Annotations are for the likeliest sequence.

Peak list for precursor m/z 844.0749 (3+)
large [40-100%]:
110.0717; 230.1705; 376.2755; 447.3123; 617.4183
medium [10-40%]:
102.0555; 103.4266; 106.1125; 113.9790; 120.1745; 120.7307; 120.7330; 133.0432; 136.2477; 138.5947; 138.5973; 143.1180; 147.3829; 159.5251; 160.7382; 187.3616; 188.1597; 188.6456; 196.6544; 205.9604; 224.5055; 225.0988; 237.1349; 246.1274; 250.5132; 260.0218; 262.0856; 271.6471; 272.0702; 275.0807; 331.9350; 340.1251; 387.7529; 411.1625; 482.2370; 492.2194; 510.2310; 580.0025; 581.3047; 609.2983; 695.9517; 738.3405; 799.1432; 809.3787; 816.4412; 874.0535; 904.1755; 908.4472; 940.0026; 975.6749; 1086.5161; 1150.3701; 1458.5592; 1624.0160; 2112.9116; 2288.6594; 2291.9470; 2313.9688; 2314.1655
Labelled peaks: y1 +K[TMT6plex] (376.28), y2 +A (447.31), y4 +GL (617.42), b5 (510.23), b6 +V (609.30), b7 +E (738.34), b8 +A (809.38), b9 +V (908.45), b5-H2O (492.22), a2 (143.12), a5 (482.24), a6 (581.30), DSH internal (340.13), ADSH internal (411.16), immonium E (102.06), immonium H (110.07), immonium C(cam) (133.04), cleaved tag (230.17)
Ranked matches:
* VADSHVEAVANC[Carbamidomethyl]IEEC[Carbamidomethyl]EGLAK[TMT6plex]: high
Theoretical neutral mass: 2529.2042 Da
Error: -0.5 ppm
Explained intensity: 49%
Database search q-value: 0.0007
Measured neutral mass: 2529.203 Da
Order not shown by the fragments: V1-H5, A10-E17, G18-L19

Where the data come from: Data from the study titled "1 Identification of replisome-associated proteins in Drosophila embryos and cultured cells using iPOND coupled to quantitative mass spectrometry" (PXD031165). The sample under study is from Drosophila melanogaster. Sample details: material: whole embryos; time: 3-5 h after egg laying (post-MZT); extract: iPOND streptavidin pull-down of EdU-labelled nascent chromatin; multiplexed conditions: EdU pulse and thymidine chase replicates. Digestion of the proteins employed trypsin. The fragmentation method was HCD.